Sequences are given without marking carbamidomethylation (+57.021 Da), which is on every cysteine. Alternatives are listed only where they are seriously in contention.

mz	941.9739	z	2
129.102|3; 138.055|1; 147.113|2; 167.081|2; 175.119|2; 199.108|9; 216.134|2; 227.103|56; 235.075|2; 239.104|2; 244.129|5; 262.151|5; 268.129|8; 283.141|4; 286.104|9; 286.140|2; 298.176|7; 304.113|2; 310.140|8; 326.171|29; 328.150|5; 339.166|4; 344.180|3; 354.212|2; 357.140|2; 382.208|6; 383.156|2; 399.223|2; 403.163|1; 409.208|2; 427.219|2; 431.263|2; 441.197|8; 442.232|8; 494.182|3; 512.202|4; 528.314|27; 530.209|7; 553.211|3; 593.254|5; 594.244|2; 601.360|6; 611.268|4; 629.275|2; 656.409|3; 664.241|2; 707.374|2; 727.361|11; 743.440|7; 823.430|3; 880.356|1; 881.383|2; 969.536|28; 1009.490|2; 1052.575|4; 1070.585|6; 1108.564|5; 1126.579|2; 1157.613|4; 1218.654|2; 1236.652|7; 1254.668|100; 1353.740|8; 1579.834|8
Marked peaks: 147.11 is y1 +K, 431.26 is y4 +GQV, 528.31 is y5 +P, 656.41 is y6 +K, 743.44 is y7 +S, 969.54 is y9 +PE, 1070.59 is y10 +T, 1157.61 is y11 +S, 1254.67 is y12 +P, 1353.74 is y13 +V, 1579.83 is y15 +PE, 304.11 is b3 +DST, 530.21 is b5 +PE, 629.28 is b6 +V, 129.10 is y1-H2O, 1052.58 is y10-H2O, 1236.65 is y12-H2O, 286.10 is b3-H2O, 383.16 is b4-H2O, 512.20 is b5-H2O, 611.27 is b6-H2O, 199.11 is internal-TP, 216.13 is internal-SK, 227.10 is internal-PE, 268.13 is internal-STP-H2O, 283.14 is internal-PGQ, 286.14 is internal-STP, 310.14 is internal-TPE-H2O, 326.17 is internal-PEV, 328.15 is internal-TPE, 382.21 is internal-PGQV, 427.22 is internal-TPEV, 442.23 is internal-PESK
Peptide call: DSTPEVPSTPESKPGQVK (99%)
PTMs: none; Chemical formula: C80H131N21O31; Precursor error: +0.7 ppm; Explained intensity: 79%; Backbone bonds with an ion: 11 of 17; Neutral mass: 1881.933 Da

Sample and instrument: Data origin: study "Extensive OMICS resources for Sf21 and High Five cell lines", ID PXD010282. Organisms in this study: Spodoptera frugiperda and Trichoplusia ni. Conditions of this sample: strain: Sf21; material: cells; extract: tryptic peptides, high pH reversed-phase prefractionated; method: MaxQuant Andromeda peak list, HCD FTMS. The proteins were cleaved with trypsin. Processing: isotope clusters collapsed and converted to charge 1; other peaks left as measured.